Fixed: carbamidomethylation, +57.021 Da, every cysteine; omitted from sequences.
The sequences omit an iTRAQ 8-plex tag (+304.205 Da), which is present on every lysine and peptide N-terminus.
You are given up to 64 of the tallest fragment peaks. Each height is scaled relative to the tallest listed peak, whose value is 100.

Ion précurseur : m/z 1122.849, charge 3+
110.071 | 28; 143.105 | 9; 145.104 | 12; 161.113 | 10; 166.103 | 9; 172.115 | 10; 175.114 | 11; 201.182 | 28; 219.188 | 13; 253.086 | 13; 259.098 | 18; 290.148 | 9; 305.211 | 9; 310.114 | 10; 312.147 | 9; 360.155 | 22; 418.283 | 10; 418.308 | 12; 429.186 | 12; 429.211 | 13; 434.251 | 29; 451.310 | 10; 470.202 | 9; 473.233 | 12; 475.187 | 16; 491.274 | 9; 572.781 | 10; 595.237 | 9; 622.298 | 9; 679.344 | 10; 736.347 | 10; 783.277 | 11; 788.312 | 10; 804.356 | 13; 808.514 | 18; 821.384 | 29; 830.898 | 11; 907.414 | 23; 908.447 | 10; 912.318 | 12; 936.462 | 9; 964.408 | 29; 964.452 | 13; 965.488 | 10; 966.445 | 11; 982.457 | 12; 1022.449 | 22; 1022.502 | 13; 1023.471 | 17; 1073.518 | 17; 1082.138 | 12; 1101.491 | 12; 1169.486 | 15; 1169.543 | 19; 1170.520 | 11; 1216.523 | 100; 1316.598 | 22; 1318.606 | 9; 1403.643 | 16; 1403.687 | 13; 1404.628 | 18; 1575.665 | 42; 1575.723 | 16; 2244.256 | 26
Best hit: EGMGGGGGGHDPFDIFQSFFGGSPFGGGGSSR
Confidence: 0.90
PTMs: only the fixed ones
Theoretical neutral mass: 3365.5103 Da
Share of listed intensity explained: 46%
Cleavages seen: 15 of 31
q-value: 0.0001
Observed mass: 3365.525 Da
Residues whose order the peaks leave open: M3-G4, P12-D14, I15-Q17, G21-S23, P24-S31
Assigned peaks:
mz,ion
175.114,y1
821.384,y9
1022.449,y12
1169.543,y13
1316.598,y14
1403.643,y15
434.251,b1
491.274,b2
679.344,b4
736.347,b5
907.414,b8
964.452,b9
1101.491,b10
1216.523,b11
1575.665,b14
982.457,b17^2
804.356,y9-17
310.114,int. GHD
360.155,int. DPF
473.233,int. PFDI
110.071,imm(H)
305.211,tag ion

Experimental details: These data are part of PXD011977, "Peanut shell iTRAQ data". The analysed material came from Arachis hypogaea. Sample details: run type: fraction series; material: shell; extract: high-pH reversed-phase peptide fraction; itraq channels: mixed treatment conditions. The proteins underwent trypsin digestion. Note that the instrument was TripleTOF 5600.